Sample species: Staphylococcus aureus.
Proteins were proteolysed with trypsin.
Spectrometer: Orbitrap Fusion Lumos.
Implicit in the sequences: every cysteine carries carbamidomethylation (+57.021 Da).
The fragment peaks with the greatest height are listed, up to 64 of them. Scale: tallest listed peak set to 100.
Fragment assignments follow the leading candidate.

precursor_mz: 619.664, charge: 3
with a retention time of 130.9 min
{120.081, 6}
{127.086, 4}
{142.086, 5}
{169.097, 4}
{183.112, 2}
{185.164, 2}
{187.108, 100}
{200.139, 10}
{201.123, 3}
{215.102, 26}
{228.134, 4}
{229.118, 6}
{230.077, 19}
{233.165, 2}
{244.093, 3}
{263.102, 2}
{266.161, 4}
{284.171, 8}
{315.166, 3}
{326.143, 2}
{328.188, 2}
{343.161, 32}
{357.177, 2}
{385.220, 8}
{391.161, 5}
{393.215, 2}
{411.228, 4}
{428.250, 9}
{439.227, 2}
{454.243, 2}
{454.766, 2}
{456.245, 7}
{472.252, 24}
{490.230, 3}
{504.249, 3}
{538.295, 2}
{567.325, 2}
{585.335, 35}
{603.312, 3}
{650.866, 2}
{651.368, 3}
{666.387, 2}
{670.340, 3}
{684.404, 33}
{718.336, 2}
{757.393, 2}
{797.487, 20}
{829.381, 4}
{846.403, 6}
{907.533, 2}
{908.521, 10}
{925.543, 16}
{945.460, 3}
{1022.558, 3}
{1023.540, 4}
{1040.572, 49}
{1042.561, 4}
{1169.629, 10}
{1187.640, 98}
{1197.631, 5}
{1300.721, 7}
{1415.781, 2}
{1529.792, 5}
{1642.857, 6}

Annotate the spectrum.
284.171 -> y2+ +HK, 385.220 -> y3+ +T, 472.252 -> y4+ +S, 585.335 -> y5+ +L, 684.404 -> y6+ +V, 797.487 -> y7+ +L, 925.543 -> y8+ +Q, 1040.572 -> y9+ +D, 1187.640 -> y10+ +F, 1300.721 -> y11+ +I, 650.866 -> y11++, 1529.792 -> y13+ +DN, 215.102 -> b2+ +DV, 328.188 -> b3+ +L, 670.340 -> b6+ +DNI, 266.161 -> y2-H2O+, 454.243 -> y4-H2O+, 567.325 -> y5-H2O+, 666.387 -> y6-H2O+, 907.533 -> y8-H2O+, 908.521 -> y8-NH3+, 454.766 -> y8-NH3++, 1022.558 -> y9-H2O+, 1023.540 -> y9-NH3+, 1169.629 -> y10-H2O+, 187.108 -> a2+, 183.112 -> internal-LS-H2O, 200.139 -> internal-NI-CO, 201.123 -> internal-LS, 228.134 -> internal-NI, 229.118 -> internal-LD, 230.077 -> internal-DN, 244.093 -> internal-DQ, 263.102 -> internal-FD, 343.161 -> internal-LDN, 357.177 -> internal-DQL, 391.161 -> internal-FDQ, 439.227 -> internal-LSTH, 456.245 -> internal-LDNI, 490.230 -> internal-DNIF, 504.249 -> internal-IFDQ, 120.081 -> F immonium

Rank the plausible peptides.
1) DVLDNIFDQLVLSTHK (near certain, 99%)

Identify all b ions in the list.
b2, b3 and b6.

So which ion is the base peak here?
The peak at m/z 187.108 is a2+: the first 2 residues (DV), charge 1+, minus CO.